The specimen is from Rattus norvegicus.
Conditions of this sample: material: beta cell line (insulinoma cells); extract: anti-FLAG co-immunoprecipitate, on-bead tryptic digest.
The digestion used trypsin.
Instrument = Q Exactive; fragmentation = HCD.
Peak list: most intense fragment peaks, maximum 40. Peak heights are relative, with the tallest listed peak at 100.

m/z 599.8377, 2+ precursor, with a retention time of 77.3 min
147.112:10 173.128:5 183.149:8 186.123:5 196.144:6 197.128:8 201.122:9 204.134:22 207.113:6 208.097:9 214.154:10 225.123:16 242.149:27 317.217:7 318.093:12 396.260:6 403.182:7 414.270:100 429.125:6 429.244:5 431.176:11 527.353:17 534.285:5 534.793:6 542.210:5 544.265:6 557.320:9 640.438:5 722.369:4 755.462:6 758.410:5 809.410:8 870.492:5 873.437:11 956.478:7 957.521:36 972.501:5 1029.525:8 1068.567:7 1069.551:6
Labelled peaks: {"147.112": "y(1)", "204.134": "y(2)", "317.217": "y(3)", "414.270": "y(4)", "527.353": "y(5)", "640.438": "y(6)", "755.462": "y(7)", "870.492": "y(8)", "957.521": "y(9)", "242.149": "b(2)", "186.123": "y(2)-H2O", "396.260": "y(4)-H2O", "534.285": "y(10)-H2O^2", "225.123": "b(2)-NH3", "542.210": "b(5)-NH3", "214.154": "a(2)", "318.093": "int(SDD)", "431.176": "int(SDDI)"}
Interpretation: LQSDDILPLGK, high, 99%
Matched intensity: 67%; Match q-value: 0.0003; Measured neutral mass: 1197.661 Da